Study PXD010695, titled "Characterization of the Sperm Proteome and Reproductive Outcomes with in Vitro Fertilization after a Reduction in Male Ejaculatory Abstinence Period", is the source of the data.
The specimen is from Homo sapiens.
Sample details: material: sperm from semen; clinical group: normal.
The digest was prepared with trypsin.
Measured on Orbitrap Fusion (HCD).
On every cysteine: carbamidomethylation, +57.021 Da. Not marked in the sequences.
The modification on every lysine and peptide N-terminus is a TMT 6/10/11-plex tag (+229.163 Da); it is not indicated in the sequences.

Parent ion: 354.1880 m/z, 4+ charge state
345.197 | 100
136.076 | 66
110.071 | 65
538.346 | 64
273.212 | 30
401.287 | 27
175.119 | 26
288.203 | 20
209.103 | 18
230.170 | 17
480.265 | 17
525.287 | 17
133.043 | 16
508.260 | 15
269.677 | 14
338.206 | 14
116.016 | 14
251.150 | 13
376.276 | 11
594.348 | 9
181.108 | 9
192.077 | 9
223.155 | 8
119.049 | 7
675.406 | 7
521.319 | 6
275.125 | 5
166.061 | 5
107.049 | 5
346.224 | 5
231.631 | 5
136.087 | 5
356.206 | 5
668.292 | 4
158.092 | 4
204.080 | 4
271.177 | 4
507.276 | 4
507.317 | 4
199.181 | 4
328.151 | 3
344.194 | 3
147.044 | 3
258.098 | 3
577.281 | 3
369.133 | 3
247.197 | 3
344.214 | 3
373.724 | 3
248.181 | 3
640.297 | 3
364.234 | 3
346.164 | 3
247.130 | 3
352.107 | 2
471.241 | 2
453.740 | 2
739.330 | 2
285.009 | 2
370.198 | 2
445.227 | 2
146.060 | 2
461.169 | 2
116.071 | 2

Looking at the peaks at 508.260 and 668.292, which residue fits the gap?
The gap amounts to 160.032; the matching residue is cysteine (C) with carbamidomethylation at residue mass 160.031.

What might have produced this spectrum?
DYCAHHLIR (almost certain)

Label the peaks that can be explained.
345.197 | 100 b(1)
136.076 | 66 Y immonium
110.071 | 65 H immonium
538.346 | 64 y(4)
273.212 | 30 ?
401.287 | 27 y(3)
175.119 | 26 y(1)
288.203 | 20 y(2)
209.103 | 18 AH internal
230.170 | 17 whole tag
480.265 | 17 a(2)
525.287 | 17 ?
133.043 | 16 C(cam) immonium
508.260 | 15 b(2)
269.677 | 14 y(4)²⁺
338.206 | 14 y(5)²⁺
116.016 | 14 ?
251.150 | 13 HL internal
376.276 | 11 ?
594.348 | 9 ?
181.108 | 9 AH-CO internal
192.077 | 9 ?
223.155 | 8 HL-CO internal
119.049 | 7 ?
675.406 | 7 y(5)
521.319 | 6 y(4)-NH3
275.125 | 5 HH internal
166.061 | 5 ?
107.049 | 5 ?
346.224 | 5 ?
231.631 | 5 ?
136.087 | 5 ?
356.206 | 5 ?
668.292 | 4 b(3)
158.092 | 4 y(1)-NH3
204.080 | 4 ?
271.177 | 4 y(2)-NH3
507.276 | 4 ?
507.317 | 4 ?
199.181 | 4 ?
328.151 | 3 ?
344.194 | 3 ?
147.044 | 3 ?
258.098 | 3 ?
577.281 | 3 ?
369.133 | 3 CAH internal
247.197 | 3 ?
344.214 | 3 ?
373.724 | 3 y(6)²⁺
248.181 | 3 ?
640.297 | 3 a(3)
364.234 | 3 HLI internal
346.164 | 3 AHH internal
247.130 | 3 HH-CO internal
352.107 | 2 ?
471.241 | 2 ?
453.740 | 2 y(7)²⁺
739.330 | 2 b(4)
285.009 | 2 ?
370.198 | 2 ?
445.227 | 2 y(7)-NH3²⁺
146.060 | 2 ?
461.169 | 2 ?
116.071 | 2 ?

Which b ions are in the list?
b1, b2, b3 and b4.

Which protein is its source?
NADH dehydrogenase [ubiquinone] 1 beta subcomplex subunit 7 (NDUFB7, P17568), residues 57 to 65.

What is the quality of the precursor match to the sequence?
m/z calculated: 354.1869. Resulting error: +3.0 ppm.

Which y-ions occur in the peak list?
y1, y2, y3, y4, y5, y6 and y7.